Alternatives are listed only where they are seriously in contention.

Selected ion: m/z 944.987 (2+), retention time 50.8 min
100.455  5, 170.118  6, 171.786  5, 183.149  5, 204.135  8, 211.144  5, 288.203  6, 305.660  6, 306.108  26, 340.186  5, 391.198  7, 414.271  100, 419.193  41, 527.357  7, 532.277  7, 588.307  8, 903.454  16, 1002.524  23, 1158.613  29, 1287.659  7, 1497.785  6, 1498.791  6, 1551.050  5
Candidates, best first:
#1 LYDPLEGVVSIDGQDIR (confidence 0.90)
Matched intensity: 31%
Cleavages seen: 7 of 16
Protein: ATP-dependent translocase ABCB1 (Abcb1b, P06795)
Location: 442-458
Species: Mus musculus
Observed mass: 1887.959 Da
Residues the ladder does not order: L1-D3, P4-L5, G7-V8, S10-D12, G13-D15, I16-R17
What each peak is: 288.203 [y2] | 340.186 [int. PLE] | 588.307 [y5] | 903.454 [y8] | 1002.524 [y9] | 1158.613 [y11] | 1287.659 [y12] | 1497.785 [y14] | 1498.791 [y14 13C]

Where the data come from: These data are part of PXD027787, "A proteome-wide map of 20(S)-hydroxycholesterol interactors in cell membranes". Derived from Mus musculus. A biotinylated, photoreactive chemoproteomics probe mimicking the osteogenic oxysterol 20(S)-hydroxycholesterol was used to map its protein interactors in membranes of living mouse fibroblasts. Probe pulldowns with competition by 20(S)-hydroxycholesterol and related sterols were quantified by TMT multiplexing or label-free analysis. The protein sample was treated with trypsin for digestion. Fragmentation type: HCD.